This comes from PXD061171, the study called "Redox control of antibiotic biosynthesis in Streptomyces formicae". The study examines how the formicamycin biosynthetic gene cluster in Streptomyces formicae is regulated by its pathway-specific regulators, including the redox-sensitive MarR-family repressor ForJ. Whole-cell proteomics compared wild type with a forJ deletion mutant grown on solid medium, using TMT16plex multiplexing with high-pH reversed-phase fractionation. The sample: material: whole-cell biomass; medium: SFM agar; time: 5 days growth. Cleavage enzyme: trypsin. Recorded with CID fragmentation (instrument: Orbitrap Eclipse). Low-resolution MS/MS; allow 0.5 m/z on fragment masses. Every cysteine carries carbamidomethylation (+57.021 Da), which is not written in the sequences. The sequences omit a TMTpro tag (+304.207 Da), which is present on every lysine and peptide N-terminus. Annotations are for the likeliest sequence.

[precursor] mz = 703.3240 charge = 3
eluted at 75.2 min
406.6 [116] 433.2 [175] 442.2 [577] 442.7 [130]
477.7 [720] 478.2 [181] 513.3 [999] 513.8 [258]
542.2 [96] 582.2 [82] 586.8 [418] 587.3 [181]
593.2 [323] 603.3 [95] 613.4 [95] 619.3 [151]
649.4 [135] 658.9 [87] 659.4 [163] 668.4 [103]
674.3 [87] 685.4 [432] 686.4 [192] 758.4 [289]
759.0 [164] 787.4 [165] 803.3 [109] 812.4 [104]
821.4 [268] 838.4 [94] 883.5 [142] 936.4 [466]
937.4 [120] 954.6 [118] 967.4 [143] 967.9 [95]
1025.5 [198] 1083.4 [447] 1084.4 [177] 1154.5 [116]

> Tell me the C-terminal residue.
Arginine (R)

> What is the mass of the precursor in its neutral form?
2106.950 Da. Working: subtract the proton mass 1.00728 from the m/z, then multiply by 3.

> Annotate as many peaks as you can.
[(433.2, "y3 +EER"), (593.2, "y4 +C"), (821.4, "y6 +DL"), (936.4, "y7 +D"), (1083.4, "y8 +F"), (542.2, "y8^2"), (1154.5, "y9 +A"), (613.4, "y10^2 +A"), (649.4, "b4"), (812.4, "b5 +Y"), (883.5, "b6 +A"), (442.2, "b6^2"), (954.6, "b7 +A"), (477.7, "b7^2"), (1025.5, "b8 +A"), (513.3, "b8^2"), (586.8, "b9^2 +F"), (758.4, "b12^2 +DDL"), (838.4, "b13^2 +C"), (967.4, "b15^2 +EE"), (803.3, "y6-H2O"), (937.4, "y7 isotope"), (1084.4, "y8 isotope")]

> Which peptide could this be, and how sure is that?
AADSYAAAFDDLCEER
Assignment confidence: confident, 99%
Also possible: none in contention

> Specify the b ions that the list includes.
b4, b5, b6, b7, b8, b9, b12, b13 and b15.

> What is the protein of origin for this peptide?
DUF5107 domain-containing protein (KY5_6833, A0A291QJF6), residues 532 to 547.

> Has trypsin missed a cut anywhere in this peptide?
There are none.

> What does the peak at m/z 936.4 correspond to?
The ion y7 gives the peak at m/z 936.4; it corresponds to the last 7 residues (DDLCEER), charge 1+.